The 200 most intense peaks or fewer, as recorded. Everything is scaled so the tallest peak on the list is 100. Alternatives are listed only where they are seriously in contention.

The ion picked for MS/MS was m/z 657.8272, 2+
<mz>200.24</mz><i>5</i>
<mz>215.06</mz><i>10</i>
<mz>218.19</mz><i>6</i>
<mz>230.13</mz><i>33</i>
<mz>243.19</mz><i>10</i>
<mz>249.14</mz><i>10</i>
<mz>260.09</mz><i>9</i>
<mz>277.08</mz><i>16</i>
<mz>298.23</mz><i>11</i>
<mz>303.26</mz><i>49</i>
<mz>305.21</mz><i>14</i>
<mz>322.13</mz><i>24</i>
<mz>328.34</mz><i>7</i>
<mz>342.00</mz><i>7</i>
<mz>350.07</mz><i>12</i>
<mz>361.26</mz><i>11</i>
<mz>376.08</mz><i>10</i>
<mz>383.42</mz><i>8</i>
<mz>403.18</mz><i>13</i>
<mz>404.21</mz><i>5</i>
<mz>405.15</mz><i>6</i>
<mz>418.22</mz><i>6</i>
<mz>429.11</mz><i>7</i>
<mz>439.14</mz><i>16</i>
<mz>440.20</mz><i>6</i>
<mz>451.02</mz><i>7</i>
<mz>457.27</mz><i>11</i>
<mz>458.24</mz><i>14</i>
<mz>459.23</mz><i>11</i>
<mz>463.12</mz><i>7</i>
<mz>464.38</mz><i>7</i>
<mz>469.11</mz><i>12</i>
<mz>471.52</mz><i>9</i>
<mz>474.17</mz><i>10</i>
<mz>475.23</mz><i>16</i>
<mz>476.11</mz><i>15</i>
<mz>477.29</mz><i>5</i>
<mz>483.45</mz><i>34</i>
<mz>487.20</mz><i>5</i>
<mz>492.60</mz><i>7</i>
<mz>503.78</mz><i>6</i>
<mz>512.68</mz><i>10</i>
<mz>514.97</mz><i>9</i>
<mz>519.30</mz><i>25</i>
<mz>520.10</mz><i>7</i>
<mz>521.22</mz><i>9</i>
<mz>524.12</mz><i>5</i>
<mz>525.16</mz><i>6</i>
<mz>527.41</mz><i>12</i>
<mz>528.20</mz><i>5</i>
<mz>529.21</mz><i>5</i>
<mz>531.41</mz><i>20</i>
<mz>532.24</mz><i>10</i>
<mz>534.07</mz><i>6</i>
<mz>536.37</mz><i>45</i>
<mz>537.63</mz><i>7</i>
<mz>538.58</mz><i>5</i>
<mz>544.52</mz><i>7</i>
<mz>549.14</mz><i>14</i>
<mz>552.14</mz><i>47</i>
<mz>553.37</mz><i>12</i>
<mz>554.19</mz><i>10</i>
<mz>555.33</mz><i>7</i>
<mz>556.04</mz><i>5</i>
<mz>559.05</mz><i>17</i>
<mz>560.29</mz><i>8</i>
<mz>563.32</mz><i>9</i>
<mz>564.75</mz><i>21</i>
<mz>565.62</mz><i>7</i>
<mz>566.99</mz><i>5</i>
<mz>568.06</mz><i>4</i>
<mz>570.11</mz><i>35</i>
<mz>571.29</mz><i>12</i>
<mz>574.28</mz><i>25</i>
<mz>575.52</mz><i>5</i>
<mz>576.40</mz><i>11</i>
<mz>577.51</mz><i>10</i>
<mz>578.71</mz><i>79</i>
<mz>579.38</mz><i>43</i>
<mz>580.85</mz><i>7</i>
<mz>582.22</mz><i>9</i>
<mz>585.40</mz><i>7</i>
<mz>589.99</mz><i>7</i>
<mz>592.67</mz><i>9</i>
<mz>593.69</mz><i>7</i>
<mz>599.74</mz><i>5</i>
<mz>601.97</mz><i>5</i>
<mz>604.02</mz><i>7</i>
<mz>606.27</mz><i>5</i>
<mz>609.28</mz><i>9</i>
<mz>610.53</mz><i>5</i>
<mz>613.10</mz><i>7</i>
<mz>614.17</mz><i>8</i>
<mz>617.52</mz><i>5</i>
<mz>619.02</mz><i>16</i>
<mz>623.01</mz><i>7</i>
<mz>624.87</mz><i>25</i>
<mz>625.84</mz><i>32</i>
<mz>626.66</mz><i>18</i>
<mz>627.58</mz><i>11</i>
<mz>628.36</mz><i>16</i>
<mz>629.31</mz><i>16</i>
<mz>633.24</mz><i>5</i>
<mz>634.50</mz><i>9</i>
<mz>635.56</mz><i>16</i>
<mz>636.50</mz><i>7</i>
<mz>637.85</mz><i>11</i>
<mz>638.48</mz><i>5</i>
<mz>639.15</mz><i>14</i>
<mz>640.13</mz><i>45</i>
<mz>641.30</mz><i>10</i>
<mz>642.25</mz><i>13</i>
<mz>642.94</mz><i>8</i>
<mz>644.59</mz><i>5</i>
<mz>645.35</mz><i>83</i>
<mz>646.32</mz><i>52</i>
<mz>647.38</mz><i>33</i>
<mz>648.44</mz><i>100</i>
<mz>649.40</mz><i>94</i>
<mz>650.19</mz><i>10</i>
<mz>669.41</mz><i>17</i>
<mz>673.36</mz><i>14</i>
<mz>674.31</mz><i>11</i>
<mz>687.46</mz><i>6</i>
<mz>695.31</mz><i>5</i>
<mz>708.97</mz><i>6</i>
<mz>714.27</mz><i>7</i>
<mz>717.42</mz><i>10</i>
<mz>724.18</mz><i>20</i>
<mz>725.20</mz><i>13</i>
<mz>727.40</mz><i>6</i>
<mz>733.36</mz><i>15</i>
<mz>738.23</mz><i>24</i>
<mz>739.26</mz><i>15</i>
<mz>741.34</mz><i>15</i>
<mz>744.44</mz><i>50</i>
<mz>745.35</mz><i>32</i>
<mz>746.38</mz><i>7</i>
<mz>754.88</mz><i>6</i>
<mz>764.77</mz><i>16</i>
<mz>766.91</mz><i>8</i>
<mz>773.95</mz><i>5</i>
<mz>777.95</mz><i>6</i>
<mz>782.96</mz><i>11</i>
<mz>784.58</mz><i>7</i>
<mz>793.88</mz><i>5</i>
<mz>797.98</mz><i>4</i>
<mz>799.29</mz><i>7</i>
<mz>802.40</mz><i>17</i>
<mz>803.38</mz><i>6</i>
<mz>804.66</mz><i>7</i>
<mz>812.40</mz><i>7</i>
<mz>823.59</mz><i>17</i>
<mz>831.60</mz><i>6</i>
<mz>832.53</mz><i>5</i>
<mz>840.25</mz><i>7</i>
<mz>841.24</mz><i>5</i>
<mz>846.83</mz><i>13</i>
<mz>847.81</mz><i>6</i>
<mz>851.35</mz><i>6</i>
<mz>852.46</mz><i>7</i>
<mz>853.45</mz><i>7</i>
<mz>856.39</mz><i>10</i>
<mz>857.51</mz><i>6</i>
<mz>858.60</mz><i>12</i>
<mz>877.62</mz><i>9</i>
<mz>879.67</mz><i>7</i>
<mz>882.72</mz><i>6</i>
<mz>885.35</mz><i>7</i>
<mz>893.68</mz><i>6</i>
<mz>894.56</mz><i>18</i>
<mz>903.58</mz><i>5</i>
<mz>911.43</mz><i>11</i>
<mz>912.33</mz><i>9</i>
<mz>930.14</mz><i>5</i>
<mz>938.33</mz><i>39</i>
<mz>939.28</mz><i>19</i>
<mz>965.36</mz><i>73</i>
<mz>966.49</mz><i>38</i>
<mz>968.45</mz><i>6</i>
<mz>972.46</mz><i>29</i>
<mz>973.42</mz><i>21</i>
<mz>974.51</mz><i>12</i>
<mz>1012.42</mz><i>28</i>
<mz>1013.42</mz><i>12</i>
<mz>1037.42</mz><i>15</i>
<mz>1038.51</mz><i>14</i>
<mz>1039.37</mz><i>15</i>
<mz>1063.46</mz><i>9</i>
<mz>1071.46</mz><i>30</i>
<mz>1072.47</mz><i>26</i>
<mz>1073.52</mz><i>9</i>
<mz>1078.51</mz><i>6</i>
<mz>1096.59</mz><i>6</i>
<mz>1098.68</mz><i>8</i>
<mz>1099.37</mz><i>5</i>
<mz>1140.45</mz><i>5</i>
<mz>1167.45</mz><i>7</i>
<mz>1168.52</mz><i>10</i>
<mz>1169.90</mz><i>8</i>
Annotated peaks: [(648.44, "precursor-H2O²⁺"), (965.36, "y8"), (303.26, "y2"), (966.49, "y8+i"), (483.45, "y8²⁺"), (1012.42, "b8"), (574.28, "y5"), (322.13, "a2"), (802.40, "y7"), (475.23, "y4"), (741.34, "b5"), (673.36, "y6"), (642.25, "b4"), (350.07, "b2"), (1013.42, "b8+i"), (614.17, "a4"), (840.25, "b6"), (803.38, "y7+i"), (418.22, "y3"), (1140.45, "b9"), (841.24, "b6+i")]
Candidate sequences: {"WYYEVVGDKR": "secure, 99%"}
Molecular formula: C62H87N15O17
Monoisotopic mass: 1313.6404 Da
Cleavages seen: 8 of 9
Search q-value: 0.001
Protein match: Acetyl-coenzyme A synthetase (KP509_20G073600, A0A8T2SH27)
Position in protein: 498-507
Taxon: Ceratopteris richardii
Measured neutral mass: 1313.640 Da
Order not fixed by the main ion series: W1-Y2

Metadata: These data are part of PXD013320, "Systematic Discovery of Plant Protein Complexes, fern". Species sampled: Ceratopteris richardii. Native protein complexes of fern (Ceratopteris richardii) frond extract were separated by size exclusion chromatography to profile co-fractionating proteins. Runs are consecutive fractions of a single separation, with no treatment comparison. Experimental condition: run type: fraction series; material: frond extract; extract: native extract, size exclusion chromatography. The proteins were cleaved with trypsin. Spectra from Orbitrap Fusion. Fragment masses are of low resolution, good to about 0.5 m/z.